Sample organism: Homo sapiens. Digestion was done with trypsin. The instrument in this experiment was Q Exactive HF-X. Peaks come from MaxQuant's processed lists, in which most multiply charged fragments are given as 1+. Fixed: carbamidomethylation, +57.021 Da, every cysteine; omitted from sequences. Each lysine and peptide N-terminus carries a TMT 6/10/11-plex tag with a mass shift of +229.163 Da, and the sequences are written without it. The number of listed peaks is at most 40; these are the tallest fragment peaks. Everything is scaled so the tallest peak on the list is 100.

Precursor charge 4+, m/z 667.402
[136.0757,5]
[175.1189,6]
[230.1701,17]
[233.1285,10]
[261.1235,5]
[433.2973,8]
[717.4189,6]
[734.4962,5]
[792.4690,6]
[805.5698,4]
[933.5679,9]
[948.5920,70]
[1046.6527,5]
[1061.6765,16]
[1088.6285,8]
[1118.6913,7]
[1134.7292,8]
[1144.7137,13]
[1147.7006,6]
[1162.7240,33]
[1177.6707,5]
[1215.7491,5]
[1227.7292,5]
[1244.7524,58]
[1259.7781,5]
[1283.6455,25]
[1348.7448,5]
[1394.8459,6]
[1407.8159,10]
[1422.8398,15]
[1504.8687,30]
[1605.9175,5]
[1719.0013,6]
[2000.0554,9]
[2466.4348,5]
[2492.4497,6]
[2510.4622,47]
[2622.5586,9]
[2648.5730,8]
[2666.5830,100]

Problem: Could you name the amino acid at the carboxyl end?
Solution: That is arginine (R).

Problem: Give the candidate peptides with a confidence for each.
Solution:
- FKVDLTPYPTISSINKR [99%]

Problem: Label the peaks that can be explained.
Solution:
m/z 136.0757: Y immonium
m/z 175.1189: y1
m/z 230.1701: cleaved tag
m/z 233.1285: internal PY-CO
m/z 261.1235: internal PY
m/z 734.4962: b2
m/z 805.5698: a3
m/z 933.5679: y6
m/z 948.5920: b4
m/z 1046.6527: y7
m/z 1061.6765: b5
m/z 1134.7292: a6
m/z 1144.7137: b6-H2O
m/z 1147.7006: y8
m/z 1162.7240: b6
m/z 1227.7292: y9-NH3
m/z 1244.7524: y9
m/z 1259.7781: b7
m/z 1394.8459: a8
m/z 1407.8159: y10
m/z 1422.8398: b8
m/z 1504.8687: y11
m/z 1605.9175: y12
m/z 1719.0013: y13
m/z 2666.5830: precursor

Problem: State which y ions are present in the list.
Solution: y1, y6, y7, y8, y9, y10, y11, y12 and y13.

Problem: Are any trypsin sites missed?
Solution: 2, namely after K2 and K16.

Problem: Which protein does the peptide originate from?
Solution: Maleylacetoacetate isomerase (GSTZ1, O43708), residues 176 to 192.